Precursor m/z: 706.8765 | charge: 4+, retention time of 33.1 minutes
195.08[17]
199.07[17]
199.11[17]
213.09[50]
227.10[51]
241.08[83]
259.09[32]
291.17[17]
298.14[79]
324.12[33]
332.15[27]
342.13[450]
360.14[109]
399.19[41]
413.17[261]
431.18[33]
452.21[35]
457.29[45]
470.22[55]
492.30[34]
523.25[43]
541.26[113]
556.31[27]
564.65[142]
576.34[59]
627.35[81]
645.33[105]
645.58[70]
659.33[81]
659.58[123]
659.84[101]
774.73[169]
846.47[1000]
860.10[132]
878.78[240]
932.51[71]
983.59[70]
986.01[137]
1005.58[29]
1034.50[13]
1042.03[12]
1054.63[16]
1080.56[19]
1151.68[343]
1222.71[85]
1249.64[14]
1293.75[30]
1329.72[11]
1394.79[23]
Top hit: KEVAQAVQPEVTSQGTNITEEKPGRK
Assignment confidence: 60%
Identified fragments: {"457.29": "y(4)", "556.31": "b(5)", "627.35": "b(6)", "986.01": "y(18) 2+", "1080.56": "b(10)", "1329.72": "y(12)"}

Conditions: Sample species: Mus musculus. Protein digestion was performed with trypsin. Acquisition: HCD on Q Exactive HF-X.